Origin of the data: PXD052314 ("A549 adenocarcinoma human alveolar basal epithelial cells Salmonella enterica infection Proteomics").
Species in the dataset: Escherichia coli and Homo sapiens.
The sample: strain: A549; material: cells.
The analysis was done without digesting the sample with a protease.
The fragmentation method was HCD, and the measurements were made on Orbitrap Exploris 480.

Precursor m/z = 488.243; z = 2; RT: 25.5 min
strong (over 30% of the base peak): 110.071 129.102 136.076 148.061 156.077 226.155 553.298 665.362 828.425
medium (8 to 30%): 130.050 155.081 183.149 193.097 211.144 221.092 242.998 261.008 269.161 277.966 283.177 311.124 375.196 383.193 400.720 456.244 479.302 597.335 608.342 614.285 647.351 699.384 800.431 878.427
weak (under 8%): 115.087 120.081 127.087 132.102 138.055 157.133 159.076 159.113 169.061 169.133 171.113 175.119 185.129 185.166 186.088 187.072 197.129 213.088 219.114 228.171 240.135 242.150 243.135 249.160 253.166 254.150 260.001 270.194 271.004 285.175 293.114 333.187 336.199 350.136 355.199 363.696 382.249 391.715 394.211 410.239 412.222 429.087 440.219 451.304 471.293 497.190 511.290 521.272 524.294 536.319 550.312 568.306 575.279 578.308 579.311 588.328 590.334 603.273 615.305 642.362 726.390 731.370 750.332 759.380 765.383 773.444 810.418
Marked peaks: {"y1 +E": 148.061, "y2 +Y": 311.124, "y4 +EG": 497.190, "y7 +GPV": 750.332, "y8 +K": 878.427, "b2 +PK": 226.155, "b3 +G": 283.177, "b5 +PV": 479.302, "b6 +E": 608.342, "b7 +G": 665.362, "b7²⁺": 333.187, "b8 +Y": 828.425, "y1-H2O": 130.050, "y2-H2O": 293.114, "y3-H2O": 350.136, "b6-H2O": 590.334, "b7-H2O": 647.351, "b8-H2O": 810.418, "a5": 451.304, "a8": 800.431, "internal-GPV": 254.150, "internal-KGPV": 382.249, "internal-GPVE": 383.193, "imm. Y": 136.076}
Top candidate: PKGPVEGYE, probability 99%
Chemical formula: C44H66N10O15
Intensity explained: 42%
Backbone bonds with an ion: 7 of 8
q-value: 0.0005
Measured neutral mass: 974.471 Da
Stretches of unproven order: P4-V5